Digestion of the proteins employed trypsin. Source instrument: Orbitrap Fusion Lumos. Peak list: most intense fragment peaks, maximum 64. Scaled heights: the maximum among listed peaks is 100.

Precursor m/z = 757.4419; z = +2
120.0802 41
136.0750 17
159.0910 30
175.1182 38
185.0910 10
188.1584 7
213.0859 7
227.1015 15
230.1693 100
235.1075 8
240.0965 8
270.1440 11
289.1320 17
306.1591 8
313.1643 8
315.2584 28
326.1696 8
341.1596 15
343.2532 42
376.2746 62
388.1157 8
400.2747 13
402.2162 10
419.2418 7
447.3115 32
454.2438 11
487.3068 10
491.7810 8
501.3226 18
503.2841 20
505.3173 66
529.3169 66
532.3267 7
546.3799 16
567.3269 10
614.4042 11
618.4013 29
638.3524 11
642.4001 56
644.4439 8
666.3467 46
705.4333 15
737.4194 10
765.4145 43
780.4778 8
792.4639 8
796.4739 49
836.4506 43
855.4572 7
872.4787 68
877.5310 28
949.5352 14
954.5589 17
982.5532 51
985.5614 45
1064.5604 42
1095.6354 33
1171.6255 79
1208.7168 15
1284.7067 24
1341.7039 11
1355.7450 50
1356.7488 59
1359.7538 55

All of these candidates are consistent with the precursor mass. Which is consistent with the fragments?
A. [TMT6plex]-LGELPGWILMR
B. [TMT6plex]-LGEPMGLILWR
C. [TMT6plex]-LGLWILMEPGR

A

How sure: 0.99
Peaks accounted for:
- 159.09: Imm-W
- 175.12: y1
- 230.17: intact tag
- 289.13: y2-NH3
- 306.16: y2
- 315.26: a1
- 341.16: internal PGW
- 343.25: b1
- 400.27: b2
- 402.22: y3-NH3
- 419.24: y3
- 454.24: internal LPGW
- 501.32: a3
- 529.32: b3
- 532.33: y4
- 567.33: internal PGWIL
- 614.40: a4
- 642.40: b4
- 796.47: b6
- 855.46: y7-NH3
- 872.48: y7
- 954.56: a7
- 982.55: b7
- 985.56: y8
- 1095.64: b8
- 1171.63: y10
- 1208.72: b9